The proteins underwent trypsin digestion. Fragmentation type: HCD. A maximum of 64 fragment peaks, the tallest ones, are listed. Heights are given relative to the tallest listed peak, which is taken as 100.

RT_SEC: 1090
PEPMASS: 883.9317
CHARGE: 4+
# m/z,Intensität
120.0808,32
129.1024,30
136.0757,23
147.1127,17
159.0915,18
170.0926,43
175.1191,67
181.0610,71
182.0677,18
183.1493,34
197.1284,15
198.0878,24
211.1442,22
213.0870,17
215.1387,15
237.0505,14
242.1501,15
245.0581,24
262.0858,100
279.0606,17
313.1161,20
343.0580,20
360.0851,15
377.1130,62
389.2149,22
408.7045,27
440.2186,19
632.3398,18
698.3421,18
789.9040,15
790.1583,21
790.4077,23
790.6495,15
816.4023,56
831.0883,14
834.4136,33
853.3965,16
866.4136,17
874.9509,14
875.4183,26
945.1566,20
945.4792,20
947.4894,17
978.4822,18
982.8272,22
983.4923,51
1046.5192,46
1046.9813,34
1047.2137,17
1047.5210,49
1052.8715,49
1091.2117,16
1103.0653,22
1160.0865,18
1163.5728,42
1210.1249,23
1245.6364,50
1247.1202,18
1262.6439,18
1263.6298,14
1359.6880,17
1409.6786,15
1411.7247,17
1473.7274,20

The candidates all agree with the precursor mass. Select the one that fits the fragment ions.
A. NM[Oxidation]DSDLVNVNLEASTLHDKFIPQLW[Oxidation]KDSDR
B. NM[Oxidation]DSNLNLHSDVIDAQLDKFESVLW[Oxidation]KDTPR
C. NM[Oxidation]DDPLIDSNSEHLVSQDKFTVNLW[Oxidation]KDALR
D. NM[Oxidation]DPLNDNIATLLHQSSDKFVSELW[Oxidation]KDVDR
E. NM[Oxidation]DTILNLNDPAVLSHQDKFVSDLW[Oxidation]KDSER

Candidate D.

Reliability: fairly confident, 90%
Identified fragments:
120.0808 Imm-F
159.0915 Imm-W
175.1191 y1
183.1493 int PL-CO
197.1284 int TL-H2O
198.0878 b2-CH4SO
211.1442 int PL
213.0870 int DP
215.1387 int TL
245.0581 b2-NH3
262.0858 b2
313.1161 b3-CH4SO
360.0851 b3-NH3
377.1130 b3
389.2149 y3
408.7045 y6-H2O++
632.3398 y5
789.9040 y27++++
790.1583 y27++++ M+1
790.4077 y27++++ M+2
816.4023 y6-H2O
834.4136 y6
947.4894 y7
982.8272 y25+++
1046.5192 y17++
1052.8715 y27+++
1091.2117 y28+++
1103.0653 y18++
1163.5728 y9
1210.1249 y20++
1245.6364 y21++
1262.6439 y10
1473.7274 y25++